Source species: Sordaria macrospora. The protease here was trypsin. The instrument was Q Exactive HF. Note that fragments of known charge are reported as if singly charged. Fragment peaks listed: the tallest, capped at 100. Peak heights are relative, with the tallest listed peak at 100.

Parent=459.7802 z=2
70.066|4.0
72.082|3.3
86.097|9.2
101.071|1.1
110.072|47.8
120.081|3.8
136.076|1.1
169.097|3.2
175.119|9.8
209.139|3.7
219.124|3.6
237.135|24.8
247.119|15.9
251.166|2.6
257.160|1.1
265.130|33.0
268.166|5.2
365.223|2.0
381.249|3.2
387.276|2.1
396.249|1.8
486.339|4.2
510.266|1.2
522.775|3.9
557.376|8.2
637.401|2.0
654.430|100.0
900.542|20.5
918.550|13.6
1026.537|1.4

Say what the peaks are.
654.43 = y6, 110.07 = imm. H, 265.13 = b2, 237.14 = a2, 247.12 = b2-H2O, 918.55 = precursor, 175.12 = y1, 86.10 = imm. L/I, 557.38 = y5, 268.17 = internal PAV, 486.34 = y4, 70.07 = imm. P, 72.08 = imm. V, 381.25 = internal PAVI, 169.10 = internal PA, 387.28 = y3, 637.40 = y6-NH3, 396.25 = y7^2, 257.16 = y2-NH3

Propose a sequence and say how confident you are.
#1 [Formyl]-VHPAVIVR (prob. 90%)

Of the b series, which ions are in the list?
b2.